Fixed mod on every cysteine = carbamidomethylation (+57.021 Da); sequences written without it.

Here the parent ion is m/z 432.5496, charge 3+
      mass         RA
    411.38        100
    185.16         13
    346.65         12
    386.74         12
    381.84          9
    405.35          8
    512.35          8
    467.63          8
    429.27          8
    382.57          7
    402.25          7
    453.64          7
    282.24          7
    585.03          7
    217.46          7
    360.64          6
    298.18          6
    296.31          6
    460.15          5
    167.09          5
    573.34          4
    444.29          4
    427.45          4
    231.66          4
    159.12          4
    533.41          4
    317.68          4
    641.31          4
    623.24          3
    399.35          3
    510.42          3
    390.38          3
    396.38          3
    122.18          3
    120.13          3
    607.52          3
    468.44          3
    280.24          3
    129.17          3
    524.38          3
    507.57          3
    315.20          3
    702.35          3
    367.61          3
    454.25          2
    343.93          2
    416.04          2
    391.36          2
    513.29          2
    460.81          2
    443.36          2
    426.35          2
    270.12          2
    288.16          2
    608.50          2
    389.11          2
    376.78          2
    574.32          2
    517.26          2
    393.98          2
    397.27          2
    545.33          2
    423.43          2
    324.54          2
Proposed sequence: unassigned
Measured neutral mass: 1294.627 Da

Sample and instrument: The sample derives from Homo sapiens. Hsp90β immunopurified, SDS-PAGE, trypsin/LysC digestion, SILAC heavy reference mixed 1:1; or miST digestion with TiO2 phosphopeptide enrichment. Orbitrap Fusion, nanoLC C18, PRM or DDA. Run on Orbitrap Fusion. Fragment masses are of low resolution, good to about 0.5 m/z.